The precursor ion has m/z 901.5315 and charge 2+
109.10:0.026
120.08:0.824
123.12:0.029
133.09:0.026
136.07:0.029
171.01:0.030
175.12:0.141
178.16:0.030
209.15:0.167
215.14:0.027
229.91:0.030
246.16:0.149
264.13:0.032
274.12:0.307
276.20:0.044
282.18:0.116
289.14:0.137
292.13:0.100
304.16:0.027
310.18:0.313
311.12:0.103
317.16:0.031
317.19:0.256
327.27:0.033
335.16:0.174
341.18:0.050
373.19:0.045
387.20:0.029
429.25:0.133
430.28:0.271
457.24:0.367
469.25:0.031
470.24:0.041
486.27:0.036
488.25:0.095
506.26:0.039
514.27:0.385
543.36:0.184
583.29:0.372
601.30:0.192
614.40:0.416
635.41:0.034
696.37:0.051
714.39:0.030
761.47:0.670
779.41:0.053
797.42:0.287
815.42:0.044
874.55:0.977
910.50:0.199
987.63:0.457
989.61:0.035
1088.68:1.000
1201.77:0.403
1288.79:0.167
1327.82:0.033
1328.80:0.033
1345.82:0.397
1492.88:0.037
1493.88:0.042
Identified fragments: y1 (175.12), y2 (246.16), y3 (317.19), y4 (430.28), y5 (543.36), y6 (614.40), y7 (761.47), y8 (874.55), y9 (987.63), y10 (1088.68), y11 (1201.77), y12 (1288.79), y13 (1345.82), y14 (1492.88), b3 (310.18), b4 (457.24), b5 (514.27), b6 (601.30), b8 (815.42), y13-H2O (1327.82), b6-H2O (583.29), b7-H2O (696.37), b8-H2O (797.42), b9-H2O (910.50), a3 (282.18), a4 (429.25), a5 (486.27), int(LT) (215.14), int(FGS-H2O) (274.12), int(FGS) (292.13), int(VFG) (304.16), imm F (120.08), y14 iso1 (1493.88)
Proposed peptide: [-17.0265]-QVVFGSLTILFALLAAR, 0.99
Calculated mass: 1801.0502 Da
Intensity explained: 87%
Cleavages seen: 14 of 16
From protein: Inner membrane protein YaaH (VC_0770, Q9KTW0)
Location: 123-139
Precursor neutral mass: 1801.048 Da
Residues the ladder does not order: Q1-V3

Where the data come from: The sample originates from Vibrio cholerae O1 biovar El Tor str. N16961. Proteins were subjected to digestion with trypsin. Note that the data were acquired on Q Exactive Plus with HCD fragmentation.